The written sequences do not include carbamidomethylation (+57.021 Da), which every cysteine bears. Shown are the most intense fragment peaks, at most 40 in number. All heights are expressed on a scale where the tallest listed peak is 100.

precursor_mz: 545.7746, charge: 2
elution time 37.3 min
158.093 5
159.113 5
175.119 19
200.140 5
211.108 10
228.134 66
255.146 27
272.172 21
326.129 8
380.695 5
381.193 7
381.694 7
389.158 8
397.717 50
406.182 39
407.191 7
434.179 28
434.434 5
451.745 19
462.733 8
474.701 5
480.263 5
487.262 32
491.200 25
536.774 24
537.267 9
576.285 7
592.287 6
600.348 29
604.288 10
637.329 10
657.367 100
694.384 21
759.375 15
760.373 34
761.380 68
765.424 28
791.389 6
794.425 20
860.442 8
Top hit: [-17.0265]-QGQHGLSQPR
Confidence: confident, 99%
Competing matches: none close
PTMs: cyclisation to pyroglutamate on the N-terminus
Species: Ruegeria pomeroyi
Neutral mass: 1089.535 Da
Residues the ladder does not order: Q1-Q3, S7-Q8
Fragment annotation: 175.119 = y1; 272.172 = y2; 487.262 = y4; 600.348 = y5; 657.367 = y6; 794.425 = y7; 397.717 = y7++; 434.179 = b4; 491.200 = b5; 604.288 = b6; 158.093 = y1-NH3; 255.146 = y2-NH3; 406.182 = a4; 536.774 = precursor-H2O++

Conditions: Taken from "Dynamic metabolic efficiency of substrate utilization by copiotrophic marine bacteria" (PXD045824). Species in the dataset: Alteromonas macleodii and Ruegeria pomeroyi DSS-3. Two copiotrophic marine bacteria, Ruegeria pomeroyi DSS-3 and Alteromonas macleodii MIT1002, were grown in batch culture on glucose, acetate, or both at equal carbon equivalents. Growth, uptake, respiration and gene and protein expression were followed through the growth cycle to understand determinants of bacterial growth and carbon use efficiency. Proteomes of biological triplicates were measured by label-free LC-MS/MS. Sample conditions: strain: DSS-3; material: cells; medium: acetate. Digestion protease: trypsin. Spectra were acquired on Orbitrap Fusion.